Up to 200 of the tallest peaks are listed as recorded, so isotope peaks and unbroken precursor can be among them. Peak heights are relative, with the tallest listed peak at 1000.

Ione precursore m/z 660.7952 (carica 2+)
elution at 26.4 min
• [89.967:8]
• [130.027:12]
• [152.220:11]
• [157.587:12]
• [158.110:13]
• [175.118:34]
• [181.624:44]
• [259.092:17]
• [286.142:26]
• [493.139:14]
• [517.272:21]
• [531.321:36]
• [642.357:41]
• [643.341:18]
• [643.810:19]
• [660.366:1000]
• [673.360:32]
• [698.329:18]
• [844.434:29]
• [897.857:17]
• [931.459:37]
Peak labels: y1 at 175.118, b2 at 259.092, y5 at 517.272, y7 at 673.360, y9 at 844.434, y10 at 931.459
Proposed peptide: EEMSGNGVAAEAR - high, 99%
Chemical formula: C51H85N17O22S; Error: -1.3 ppm; Bonds covered: 6 of 12; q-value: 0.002; Measured neutral mass: 1319.576 Da; Stretches of unproven order: G5-N6, G7-V8, A9-A12

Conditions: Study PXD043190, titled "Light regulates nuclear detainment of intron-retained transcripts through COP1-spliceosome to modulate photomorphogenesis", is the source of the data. Material from Arabidopsis thaliana was analysed. The sample: genotype: DCS2 overexpression (YFP tag); treatment: immunoprecipitation bait DCS2 (YFP tag). For digestion, trypsin was used. The spectra come from Orbitrap Fusion, and fragmentation was by HCD.